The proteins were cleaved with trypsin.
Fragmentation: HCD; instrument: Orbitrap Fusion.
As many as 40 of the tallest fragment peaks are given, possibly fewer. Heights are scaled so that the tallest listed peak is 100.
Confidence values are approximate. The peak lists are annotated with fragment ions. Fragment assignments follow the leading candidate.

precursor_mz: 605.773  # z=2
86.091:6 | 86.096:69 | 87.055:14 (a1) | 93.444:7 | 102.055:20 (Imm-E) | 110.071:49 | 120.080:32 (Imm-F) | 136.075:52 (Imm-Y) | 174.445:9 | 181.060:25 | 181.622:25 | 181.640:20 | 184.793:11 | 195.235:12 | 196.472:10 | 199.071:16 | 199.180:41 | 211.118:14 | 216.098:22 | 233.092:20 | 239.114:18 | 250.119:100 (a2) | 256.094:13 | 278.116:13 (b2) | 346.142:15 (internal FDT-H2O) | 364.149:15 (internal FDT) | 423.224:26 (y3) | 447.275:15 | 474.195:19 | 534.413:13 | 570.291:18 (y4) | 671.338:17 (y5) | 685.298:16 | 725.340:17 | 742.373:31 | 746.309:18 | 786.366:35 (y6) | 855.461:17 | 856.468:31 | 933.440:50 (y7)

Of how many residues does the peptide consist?
9 amino acid residues.

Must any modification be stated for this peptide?
Negative.

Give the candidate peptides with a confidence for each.
NYFDTFFEK
How sure: 99%

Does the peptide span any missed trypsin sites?
Missed cleavages: none.

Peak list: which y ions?
y3, y4, y5, y6 and y7.

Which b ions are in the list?
b2.

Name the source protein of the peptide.
E3 ubiquitin-protein ligase UPL1 (UPL1, Q8GY23), residues 54 to 62; the same sequence is also encoded elsewhere (other genes: 4).